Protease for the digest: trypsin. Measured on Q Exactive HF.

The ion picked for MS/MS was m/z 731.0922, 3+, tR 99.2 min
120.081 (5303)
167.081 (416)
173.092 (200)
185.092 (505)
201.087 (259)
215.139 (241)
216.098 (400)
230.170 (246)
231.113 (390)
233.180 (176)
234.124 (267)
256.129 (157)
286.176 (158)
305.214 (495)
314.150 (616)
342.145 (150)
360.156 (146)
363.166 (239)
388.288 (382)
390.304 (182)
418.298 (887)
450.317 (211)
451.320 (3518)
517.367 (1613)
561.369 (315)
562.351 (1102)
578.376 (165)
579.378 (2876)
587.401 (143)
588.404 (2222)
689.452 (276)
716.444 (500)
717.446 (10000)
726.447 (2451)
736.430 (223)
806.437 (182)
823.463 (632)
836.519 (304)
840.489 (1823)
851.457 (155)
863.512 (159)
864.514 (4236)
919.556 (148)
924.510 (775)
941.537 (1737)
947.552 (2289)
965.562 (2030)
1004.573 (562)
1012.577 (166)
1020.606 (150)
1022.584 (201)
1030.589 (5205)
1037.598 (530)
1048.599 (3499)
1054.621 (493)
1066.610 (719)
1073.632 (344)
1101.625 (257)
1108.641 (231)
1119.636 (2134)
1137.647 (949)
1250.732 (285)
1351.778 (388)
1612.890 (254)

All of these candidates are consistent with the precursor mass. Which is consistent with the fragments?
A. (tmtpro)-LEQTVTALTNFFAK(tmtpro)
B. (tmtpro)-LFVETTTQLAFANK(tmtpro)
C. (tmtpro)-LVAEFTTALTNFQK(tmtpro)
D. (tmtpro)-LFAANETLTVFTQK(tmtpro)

C, which is (tmtpro)-LVAEFTTALTNFQK(tmtpro). Compare the matched b and y ions: 2 for A, 2 for B, 17 for C and 4 for D.

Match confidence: very high, 99%
Peak assignments: [(120.081, "imm(F)"), (173.092, "int(TA)"), (201.087, "int(AE)"), (215.139, "int(LT)"), (216.098, "int(TN)"), (286.176, "int(TAL)"), (305.214, "cleaved tag"), (363.166, "int(TNF)"), (390.304, "a1"), (418.298, "b1"), (451.320, "y1"), (517.367, "b2"), (561.369, "y2-H2O"), (562.351, "y2-NH3"), (579.378, "y2"), (588.404, "b3"), (689.452, "a4"), (717.446, "b4"), (726.447, "y3"), (823.463, "y4-NH3"), (836.519, "a5"), (840.489, "y4"), (864.514, "b5"), (924.510, "y5-NH3"), (941.537, "y5"), (947.552, "b6-H2O"), (965.562, "b6"), (1037.598, "y6-NH3"), (1048.599, "b7-H2O"), (1054.621, "y6"), (1066.610, "b7"), (1108.641, "y7-NH3"), (1119.636, "b8-H2O"), (1137.647, "b8"), (1250.732, "b9"), (1351.778, "b10"), (1612.890, "b12")]